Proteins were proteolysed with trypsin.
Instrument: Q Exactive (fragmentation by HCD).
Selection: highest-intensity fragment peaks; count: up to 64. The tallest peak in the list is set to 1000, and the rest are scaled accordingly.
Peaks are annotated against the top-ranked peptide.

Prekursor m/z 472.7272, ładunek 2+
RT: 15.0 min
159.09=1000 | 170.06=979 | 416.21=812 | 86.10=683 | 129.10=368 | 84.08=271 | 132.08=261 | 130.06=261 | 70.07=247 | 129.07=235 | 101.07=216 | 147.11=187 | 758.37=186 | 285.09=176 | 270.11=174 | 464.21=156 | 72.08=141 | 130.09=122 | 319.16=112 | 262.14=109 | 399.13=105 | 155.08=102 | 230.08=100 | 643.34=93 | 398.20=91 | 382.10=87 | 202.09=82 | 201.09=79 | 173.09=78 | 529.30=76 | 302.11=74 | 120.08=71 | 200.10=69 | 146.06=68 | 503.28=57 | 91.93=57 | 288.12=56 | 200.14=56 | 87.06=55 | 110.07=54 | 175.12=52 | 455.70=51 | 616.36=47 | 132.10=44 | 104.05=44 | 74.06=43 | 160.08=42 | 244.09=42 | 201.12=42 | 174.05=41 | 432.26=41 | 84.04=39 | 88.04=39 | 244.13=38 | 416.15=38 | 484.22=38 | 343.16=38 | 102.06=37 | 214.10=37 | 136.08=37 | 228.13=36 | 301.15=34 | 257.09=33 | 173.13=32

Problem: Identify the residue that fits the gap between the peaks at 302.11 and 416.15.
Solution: A gap of 114.04 fits asparagine (N), residue mass 114.04.

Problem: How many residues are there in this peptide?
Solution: 8 residues.

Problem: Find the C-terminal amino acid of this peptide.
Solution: Lysine (K)

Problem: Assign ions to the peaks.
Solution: 147.11 = y1 | 262.14 = y2 | 319.16 = y3 | 416.21 = y4 | 529.30 = y5 | 643.34 = y6 | 758.37 = y7 | 302.11 = b2 | 416.15 = b3 | 129.10 = y1-H2O | 130.09 = y1-NH3 | 244.13 = y2-H2O | 301.15 = y3-H2O | 398.20 = y4-H2O | 399.13 = b3-NH3 | 464.21 = precursor-NH3++ | 155.08 = int PG | 200.14 = int NL-CO | 228.13 = int NL | 230.08 = int DN | 270.11 = int PGD | 343.16 = int DNL | 70.07 = imm. P | 84.08 = imm. K-NH3 | 86.10 = imm. L/I | 87.06 = imm. N | 88.04 = imm. D | 159.09 = imm. W

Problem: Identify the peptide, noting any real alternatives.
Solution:
1) WDNLPGDK (firm)

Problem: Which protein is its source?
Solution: 3-isopropylmalate dehydrogenase (leuB, A3DHI2, Acetivibrio thermocellus), residues 80 to 87.

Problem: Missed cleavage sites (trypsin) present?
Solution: Missed cleavages: none.